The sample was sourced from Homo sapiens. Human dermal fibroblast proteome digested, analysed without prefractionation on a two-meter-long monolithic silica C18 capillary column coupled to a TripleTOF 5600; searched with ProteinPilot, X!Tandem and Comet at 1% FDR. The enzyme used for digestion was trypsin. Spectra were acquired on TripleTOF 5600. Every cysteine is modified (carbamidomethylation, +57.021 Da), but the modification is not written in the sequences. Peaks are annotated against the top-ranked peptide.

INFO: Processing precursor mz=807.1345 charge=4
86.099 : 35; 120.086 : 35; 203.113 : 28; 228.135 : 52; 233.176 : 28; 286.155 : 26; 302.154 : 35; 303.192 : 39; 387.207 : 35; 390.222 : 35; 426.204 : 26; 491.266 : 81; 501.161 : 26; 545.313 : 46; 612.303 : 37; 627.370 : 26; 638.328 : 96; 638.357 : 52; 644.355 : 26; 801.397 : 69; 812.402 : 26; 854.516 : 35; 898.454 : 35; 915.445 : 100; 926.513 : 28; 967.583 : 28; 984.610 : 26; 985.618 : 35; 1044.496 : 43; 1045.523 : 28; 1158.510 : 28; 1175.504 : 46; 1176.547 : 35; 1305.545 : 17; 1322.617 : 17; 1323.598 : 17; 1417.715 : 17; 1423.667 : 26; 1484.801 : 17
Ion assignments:
491.266	y4
638.328	y5 +F
801.397	y6 +Y
915.445	y7 +N
1044.496	y8 +E
1175.504	y9 +M
1322.617	y10 +F
1423.667	y11 +T
545.313	b5
984.610	b9
286.155	y2-NH3
1158.510	y9-NH3
1305.545	y10-NH3
967.583	b9-NH3
86.099	imm. L/I
Candidates, best first:
1. FLGNLVLNLWDCGGQDTFMENYFTSQR [0.60]